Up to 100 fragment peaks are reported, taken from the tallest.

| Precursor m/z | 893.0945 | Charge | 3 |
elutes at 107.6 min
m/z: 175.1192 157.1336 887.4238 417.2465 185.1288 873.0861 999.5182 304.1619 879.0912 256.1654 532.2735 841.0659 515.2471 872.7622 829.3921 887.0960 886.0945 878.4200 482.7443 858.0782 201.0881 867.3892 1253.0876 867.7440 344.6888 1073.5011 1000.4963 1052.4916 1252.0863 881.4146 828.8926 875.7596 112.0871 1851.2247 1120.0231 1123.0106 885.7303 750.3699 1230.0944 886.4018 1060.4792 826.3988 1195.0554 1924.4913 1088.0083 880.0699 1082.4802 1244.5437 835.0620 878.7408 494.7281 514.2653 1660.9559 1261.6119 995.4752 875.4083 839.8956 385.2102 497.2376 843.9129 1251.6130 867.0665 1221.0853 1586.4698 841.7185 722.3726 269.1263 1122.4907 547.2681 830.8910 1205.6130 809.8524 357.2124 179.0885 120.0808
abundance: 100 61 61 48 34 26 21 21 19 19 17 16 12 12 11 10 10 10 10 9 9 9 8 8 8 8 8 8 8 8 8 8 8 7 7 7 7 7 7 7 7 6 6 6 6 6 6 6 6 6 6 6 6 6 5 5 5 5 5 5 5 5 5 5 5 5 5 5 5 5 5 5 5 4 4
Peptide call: ALAELTERDYATVEEFERDLER + a sodium ion in place of a proton (+21.982 Da) (site open) (0.90)
Precursor neutral mass: 2676.262 Da
Explained peaks: 175.1192 [y1], 157.1336 [a2], 887.4238 [precursor-NH3^3], 417.2465 [y3], 185.1288 [b2], 999.5182 [b9], 304.1619 [y2], 256.1654 [b3], 532.2735 [y4], 515.2471 [y4-NH3], 887.0960 [precursor-H2O^3], 482.7443 [y7^2], 201.0881 [internal AE], 344.6888 [y5^2], 1073.5011 [b18^2], 1252.0863 [b21^2], 112.0871 [Imm-R-NH3], 1244.5437 [y9], 514.2653 [y4-H2O], 995.4752 [b17^2], 839.8956 [y13^2], 385.2102 [b4], 1122.4907 [b19-NH3^2], 547.2681 [y8^2], 830.8910 [y13-H2O^2], 357.2124 [a4], 120.0808 [Imm-F]

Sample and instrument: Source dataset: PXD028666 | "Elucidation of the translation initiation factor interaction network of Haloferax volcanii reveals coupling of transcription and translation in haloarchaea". The sample was taken from Haloferax volcanii. Conditions of this sample: material: cytoplasmic extract, nickel affinity eluate; extract: His6-tag co-affinity isolation, tryptic digest. Enzyme: trypsin. The mass spectrometer used was LTQ Orbitrap Velos, with HCD as the fragmentation method.